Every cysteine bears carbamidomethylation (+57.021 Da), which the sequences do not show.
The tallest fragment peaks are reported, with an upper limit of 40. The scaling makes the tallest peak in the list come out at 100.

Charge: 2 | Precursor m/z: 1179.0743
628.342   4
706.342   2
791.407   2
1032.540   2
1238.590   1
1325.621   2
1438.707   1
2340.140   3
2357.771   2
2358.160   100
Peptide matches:
- KDLYAN(deam)NVLSGGTTMYPGIADR (prob. 80%)
Measured neutral mass: 2356.134 Da
Fragment assignments: 628.342 = y6, 706.342 = b6, 791.407 = y7, 1032.540 = b9, 1238.590 = y12, 1325.621 = y13, 1438.707 = y14

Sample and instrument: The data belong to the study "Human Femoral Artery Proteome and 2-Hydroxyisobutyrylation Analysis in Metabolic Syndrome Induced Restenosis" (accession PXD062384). The biological material was derived from Homo sapiens. Digestion: trypsin. Instrument of acquisition: timsTOF Pro. Peaks come from MaxQuant's processed lists, in which most multiply charged fragments are given as 1+.